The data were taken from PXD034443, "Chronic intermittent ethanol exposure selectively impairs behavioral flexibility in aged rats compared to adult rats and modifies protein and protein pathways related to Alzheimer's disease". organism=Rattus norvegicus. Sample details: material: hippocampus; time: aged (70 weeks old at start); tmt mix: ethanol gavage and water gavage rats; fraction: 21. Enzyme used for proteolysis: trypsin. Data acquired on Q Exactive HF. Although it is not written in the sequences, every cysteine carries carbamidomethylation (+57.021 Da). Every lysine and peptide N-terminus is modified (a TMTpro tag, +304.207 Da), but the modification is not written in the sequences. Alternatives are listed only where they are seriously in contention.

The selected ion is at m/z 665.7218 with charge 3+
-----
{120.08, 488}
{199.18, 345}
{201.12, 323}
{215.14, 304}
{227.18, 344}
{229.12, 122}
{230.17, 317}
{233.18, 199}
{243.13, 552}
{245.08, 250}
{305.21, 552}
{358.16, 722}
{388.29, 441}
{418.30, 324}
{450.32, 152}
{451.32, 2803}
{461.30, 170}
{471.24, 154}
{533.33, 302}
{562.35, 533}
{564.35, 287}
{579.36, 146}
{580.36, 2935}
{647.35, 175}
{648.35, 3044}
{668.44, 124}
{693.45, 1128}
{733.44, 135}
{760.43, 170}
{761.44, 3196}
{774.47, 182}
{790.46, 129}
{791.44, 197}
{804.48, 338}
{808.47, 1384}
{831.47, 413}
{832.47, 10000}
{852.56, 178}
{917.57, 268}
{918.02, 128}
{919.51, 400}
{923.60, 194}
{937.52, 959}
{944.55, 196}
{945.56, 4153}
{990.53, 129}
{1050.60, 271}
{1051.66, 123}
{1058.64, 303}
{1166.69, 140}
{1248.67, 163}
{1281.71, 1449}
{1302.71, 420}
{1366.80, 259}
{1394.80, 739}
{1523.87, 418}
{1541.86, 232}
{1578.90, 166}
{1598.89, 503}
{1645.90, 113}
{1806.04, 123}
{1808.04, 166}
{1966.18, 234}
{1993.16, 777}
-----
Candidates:
#1 LDDLALLEDLEK, probability 99%
Molecular formula: C77[13C]14H153N15[15N]4O29; Precursor error: +0.2 ppm; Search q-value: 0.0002; Observed mass: 1994.144 Da; Stretches of unproven order: none
Peak labels:
199.18,internal LL-CO
201.12,internal DL-CO
215.14,internal LE-CO
227.18,internal LL
229.12,internal DL
243.13,internal LE
245.08,internal ED
305.21,whole tag
358.16,internal LED
418.30,b1+
451.32,y1+
471.24,internal LLED
533.33,b2+
562.35,y2-H2O+
580.36,y2+
648.35,b3+
693.45,y3+
733.44,a4+
761.44,b4+
790.46,y4-H2O+
791.44,y4-NH3+
804.48,a5+
808.47,y4+
832.47,b5+
917.57,a6+
919.51,y5-H2O+
937.52,y5+
945.56,b6+
1050.60,y6+
1058.64,b7+
1302.71,b9+